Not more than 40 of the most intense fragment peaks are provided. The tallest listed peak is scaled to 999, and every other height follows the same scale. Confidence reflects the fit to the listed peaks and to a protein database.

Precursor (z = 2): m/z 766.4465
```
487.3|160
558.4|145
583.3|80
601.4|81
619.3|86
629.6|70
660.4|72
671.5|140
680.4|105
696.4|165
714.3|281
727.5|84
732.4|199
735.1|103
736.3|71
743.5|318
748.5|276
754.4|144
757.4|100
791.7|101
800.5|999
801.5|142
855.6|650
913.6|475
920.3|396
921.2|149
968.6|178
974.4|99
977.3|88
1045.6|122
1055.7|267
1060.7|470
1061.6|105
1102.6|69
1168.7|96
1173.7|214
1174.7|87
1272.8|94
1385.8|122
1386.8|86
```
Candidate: TASVLFLGNAAGGLLK
P(correct): 99%
Close rivals: -
Monoisotopic mass: 1530.8770 Da; Error: +1.0 ppm; Intensity explained: 57%; Cleavages seen: 12 of 15; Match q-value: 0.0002; Measured neutral mass: 1530.878 Da; Order taken from the database: T1-A2, G13-L15
Fragment matches: {"487.3": "y5", "558.4": "y6", "601.4": "b6-18", "619.3": "b6", "629.6": "y7", "680.4": "y14^2+", "732.4": "b7", "743.5": "y8", "757.4": "prec-18^2+", "800.5": "y9", "801.5": "y9 iso1", "913.6": "y10", "974.4": "b10", "1045.6": "b11", "1060.7": "y11", "1061.6": "y11 iso1", "1102.6": "b12", "1173.7": "y12", "1174.7": "y12 iso1", "1272.8": "y13", "1385.8": "b15", "1386.8": "b15 iso1"}

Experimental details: Conditions of this sample: run type: fraction series; organism: Methanosaeta and Candidatus Velamenicoccus archaeovorus (enrichment culture); material: cells; medium: methanogenic medium with limonene as carbon source; extract: 10 000 S pellet (10kS cells); fraction: gel slice 01. The protease here was trypsin. Spectra were recorded on LTQ Orbitrap Velos using CID fragmentation. Fragment m/z values are accurate only to about 0.5.